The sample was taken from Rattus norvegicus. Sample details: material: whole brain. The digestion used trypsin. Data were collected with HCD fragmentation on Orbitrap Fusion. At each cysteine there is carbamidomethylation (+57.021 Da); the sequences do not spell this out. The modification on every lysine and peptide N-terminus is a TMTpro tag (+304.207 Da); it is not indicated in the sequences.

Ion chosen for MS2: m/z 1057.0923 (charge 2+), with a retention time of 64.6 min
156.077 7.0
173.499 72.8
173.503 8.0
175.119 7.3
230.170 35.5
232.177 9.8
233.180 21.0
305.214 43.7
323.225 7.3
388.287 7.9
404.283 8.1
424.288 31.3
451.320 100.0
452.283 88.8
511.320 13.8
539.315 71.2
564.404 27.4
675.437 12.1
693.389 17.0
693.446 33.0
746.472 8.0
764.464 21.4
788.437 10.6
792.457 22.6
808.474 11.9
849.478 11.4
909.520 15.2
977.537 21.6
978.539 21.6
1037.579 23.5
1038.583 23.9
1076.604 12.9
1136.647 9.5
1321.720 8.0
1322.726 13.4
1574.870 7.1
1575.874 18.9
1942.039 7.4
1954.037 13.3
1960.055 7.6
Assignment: FSPGVGQVGATDEIK (99%)
Elemental formula: C82[13C]14H155N19[15N]4O29 | Monoisotopic mass: 2112.1712 Da | Mass error: -0.6 ppm | Cleavages seen: 12 of 14 | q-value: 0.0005 | Observed mass: 2112.170 Da | Residues whose order the peaks leave open: P3-G4, G9-A10
Ion assignments:
156.077 7.0 unknown
173.499 72.8 unknown
173.503 8.0 unknown
175.119 7.3 unknown
230.170 35.5 unknown
232.177 9.8 unknown
233.180 21.0 unknown
305.214 43.7 intact tag
323.225 7.3 unknown
388.287 7.9 unknown
404.283 8.1 unknown
424.288 31.3 a1
451.320 100.0 y1
452.283 88.8 b1
511.320 13.8 a2
539.315 71.2 b2
564.404 27.4 y2
675.437 12.1 y3-H2O
693.389 17.0 b4
693.446 33.0 y3
746.472 8.0 unknown
764.464 21.4 a5
788.437 10.6 unknown
792.457 22.6 b5
808.474 11.9 y4
849.478 11.4 b6
909.520 15.2 y5
977.537 21.6 b7
978.539 21.6 b7+i
1037.579 23.5 y7
1038.583 23.9 y7+i
1076.604 12.9 b8
1136.647 9.5 y8
1321.720 8.0 y10
1322.726 13.4 unknown
1574.870 7.1 y13
1575.874 18.9 unknown
1942.039 7.4 unknown
1954.037 13.3 unknown
1960.055 7.6 unknown